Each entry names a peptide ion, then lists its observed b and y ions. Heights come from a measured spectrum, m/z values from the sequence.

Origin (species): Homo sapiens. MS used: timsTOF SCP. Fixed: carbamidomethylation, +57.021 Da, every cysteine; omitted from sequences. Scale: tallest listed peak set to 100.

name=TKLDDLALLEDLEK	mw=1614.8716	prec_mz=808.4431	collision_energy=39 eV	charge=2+
ProductMz | RA | Ion
343.23 | 48 | b3
458.26 | 38 | b4
504.27 | 51 | y4
573.29 | 59 | b5
633.31 | 16 | y5
746.39 | 100 | y6
757.41 | 40 | b7
859.48 | 6 | y7
870.49 | 27 | b8
983.58 | 22 | b9

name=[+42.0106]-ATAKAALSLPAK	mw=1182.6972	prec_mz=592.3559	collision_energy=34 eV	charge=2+
ProductMz | RA | Ion
315.20 | 100 | y3
414.23 | 83 | b4
428.29 | 67 | y4
485.27 | 89 | b5
515.32 | 64 | y5
556.31 | 46 | b6
628.40 | 52 | y6
699.44 | 60 | y7
756.43 | 33 | b8
770.48 | 53 | y8

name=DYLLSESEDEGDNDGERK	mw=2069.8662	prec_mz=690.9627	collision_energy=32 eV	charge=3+
ProductMz | RA | Ion
279.10 | 74 | b2
392.18 | 100 | b3
417.19 | 35 | y7(2+)
489.28 | 32 | y4
505.27 | 38 | b4
567.74 | 41 | y10(2+)
592.30 | 26 | b5
604.30 | 39 | y5
632.26 | 43 | y11(2+)
675.77 | 41 | y12(2+)
718.35 | 18 | y6
740.30 | 37 | y13(2+)
783.81 | 45 | y14(2+)
833.37 | 34 | y7
840.35 | 78 | y15(2+)
890.40 | 47 | y8
896.90 | 31 | y16(2+)
1019.44 | 22 | y9
1134.47 | 21 | y10
1263.51 | 22 | y11
1350.54 | 4 | y12

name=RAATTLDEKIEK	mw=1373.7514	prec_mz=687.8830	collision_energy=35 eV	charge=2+
ProductMz | RA | Ion
276.16 | 100 | y2
299.18 | 76 | b3
389.24 | 74 | y3
400.23 | 8 | b4
501.28 | 77 | b5
517.33 | 45 | y4
646.38 | 49 | y5
729.39 | 67 | b7
858.43 | 72 | b8
874.49 | 69 | y7
986.53 | 55 | b9

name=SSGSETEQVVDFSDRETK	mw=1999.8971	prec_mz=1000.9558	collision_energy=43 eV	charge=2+
ProductMz | RA | Ion
377.20 | 82 | y3
533.30 | 77 | y4
549.22 | 99 | b6
678.26 | 100 | b7
735.36 | 53 | y6
806.32 | 90 | b8
905.38 | 50 | b9
997.46 | 79 | y8
1004.45 | 31 | b10
1096.53 | 60 | y9
1323.65 | 65 | y11

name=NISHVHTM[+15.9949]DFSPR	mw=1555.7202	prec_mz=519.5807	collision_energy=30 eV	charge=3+
ProductMz | RA | Ion
272.17 | 18 | y2
384.67 | 42 | y6(2+)
503.72 | 44 | y8(2+)
506.27 | 100 | y4
551.29 | 30 | b5
553.26 | 47 | y9(2+)
621.30 | 59 | y5
621.79 | 62 | y10(2+)
665.30 | 57 | y11(2+)
721.85 | 10 | y12(2+)
768.33 | 33 | y6
869.38 | 24 | y7
1006.44 | 22 | y8
1105.51 | 32 | y9

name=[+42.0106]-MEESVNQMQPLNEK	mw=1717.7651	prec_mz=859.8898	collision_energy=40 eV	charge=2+
ProductMz | RA | Ion
303.10 | 49 | b2
390.20 | 35 | y3
432.14 | 5 | b3
503.28 | 47 | y4
519.18 | 30 | b4
600.34 | 100 | y5
618.24 | 20 | b5
728.39 | 26 | y6
732.29 | 29 | b6
859.43 | 44 | y7
860.35 | 40 | b7
987.49 | 77 | y8
1101.54 | 28 | y9
1200.60 | 15 | y10
1287.64 | 26 | y11

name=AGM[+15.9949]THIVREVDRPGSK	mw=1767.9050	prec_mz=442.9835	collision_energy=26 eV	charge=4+
ProductMz | RA | Ion
276.10 | 29 | b3
388.22 | 37 | y4
514.21 | 28 | b5
522.28 | 20 | y9(2+)
544.32 | 44 | y5
571.82 | 42 | y10(2+)
628.36 | 100 | y11(2+)
659.35 | 20 | y6
696.89 | 11 | y12(2+)
747.41 | 42 | y13(2+)
758.42 | 18 | y7

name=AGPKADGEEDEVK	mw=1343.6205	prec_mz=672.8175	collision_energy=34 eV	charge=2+
ProductMz | RA | Ion
246.18 | 45 | y2
354.21 | 59 | b4
375.22 | 93 | y3
425.25 | 100 | b5
490.25 | 100 | y4
540.28 | 62 | b6
619.29 | 78 | y5
726.34 | 53 | b8
805.36 | 70 | y7
855.38 | 47 | b9
920.38 | 38 | y8
970.41 | 82 | b10
991.42 | 70 | y9
1099.45 | 39 | b11
1198.52 | 87 | b12

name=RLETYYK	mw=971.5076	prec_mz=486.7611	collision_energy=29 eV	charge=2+
ProductMz | RA | Ion
270.19 | 9 | b2
310.18 | 37 | y2
399.24 | 31 | b3
473.24 | 12 | y3
500.28 | 70 | b4
574.29 | 13 | y4
663.35 | 100 | b5
703.33 | 24 | y5
826.41 | 59 | b6

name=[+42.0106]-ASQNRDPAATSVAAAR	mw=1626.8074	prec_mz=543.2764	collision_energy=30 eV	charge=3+
ProductMz | RA | Ion
317.19 | 42 | y3
388.23 | 100 | y4
406.19 | 48 | b7(2+)
477.23 | 14 | b9(2+)
487.30 | 74 | y5
574.33 | 72 | y6
599.29 | 23 | b5
650.34 | 80 | y13(2+)
656.32 | 65 | b13(2+)
675.38 | 30 | y7
714.32 | 67 | b6
714.37 | 47 | y14(2+)
746.42 | 34 | y8
811.37 | 26 | b7
817.45 | 42 | y9
882.41 | 36 | b8
914.51 | 44 | y10
953.44 | 36 | b9

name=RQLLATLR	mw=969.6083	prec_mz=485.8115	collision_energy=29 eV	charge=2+
ProductMz | RA | Ion
460.29 | 39 | y4
511.34 | 6 | b4
573.37 | 100 | y5
582.37 | 51 | b5
683.42 | 28 | b6
686.46 | 93 | y6
796.50 | 55 | b7
814.51 | 84 | y7

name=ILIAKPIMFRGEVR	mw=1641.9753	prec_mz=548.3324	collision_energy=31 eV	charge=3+
ProductMz | RA | Ion
227.18 | 45 | b2
274.19 | 29 | y2
340.26 | 21 | b3
460.25 | 10 | y4
504.28 | 37 | y8(2+)
552.80 | 100 | y9(2+)
616.85 | 33 | y10(2+)
636.44 | 19 | b6
652.37 | 81 | y11(2+)
708.91 | 46 | y12(2+)
749.53 | 12 | b7
765.45 | 36 | y13(2+)